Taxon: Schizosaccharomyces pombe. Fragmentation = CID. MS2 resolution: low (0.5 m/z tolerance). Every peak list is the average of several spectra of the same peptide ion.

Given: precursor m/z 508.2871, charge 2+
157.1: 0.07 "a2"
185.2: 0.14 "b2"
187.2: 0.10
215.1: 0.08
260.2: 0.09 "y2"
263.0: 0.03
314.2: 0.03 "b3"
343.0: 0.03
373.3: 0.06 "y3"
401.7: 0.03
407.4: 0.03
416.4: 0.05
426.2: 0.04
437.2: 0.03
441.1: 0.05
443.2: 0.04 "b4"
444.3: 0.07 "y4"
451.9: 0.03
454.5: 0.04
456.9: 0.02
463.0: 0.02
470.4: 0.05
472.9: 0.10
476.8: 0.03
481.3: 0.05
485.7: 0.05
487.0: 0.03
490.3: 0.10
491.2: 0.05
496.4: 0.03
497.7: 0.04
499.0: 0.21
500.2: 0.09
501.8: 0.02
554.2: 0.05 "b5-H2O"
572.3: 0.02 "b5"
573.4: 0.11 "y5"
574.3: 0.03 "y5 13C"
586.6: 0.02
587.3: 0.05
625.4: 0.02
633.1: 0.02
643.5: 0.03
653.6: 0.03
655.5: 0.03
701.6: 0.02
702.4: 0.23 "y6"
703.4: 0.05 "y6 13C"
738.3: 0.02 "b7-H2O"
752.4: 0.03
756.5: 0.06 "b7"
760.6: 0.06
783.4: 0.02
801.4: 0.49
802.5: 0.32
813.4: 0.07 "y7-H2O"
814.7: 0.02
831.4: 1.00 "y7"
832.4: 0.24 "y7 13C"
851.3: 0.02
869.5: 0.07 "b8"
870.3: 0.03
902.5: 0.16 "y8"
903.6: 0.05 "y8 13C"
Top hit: LAEEEALLK (0.99)
Modifications: none | Molecular formula: C45H78N10O16 | Calculated monoisotopic mass: 1014.5597 Da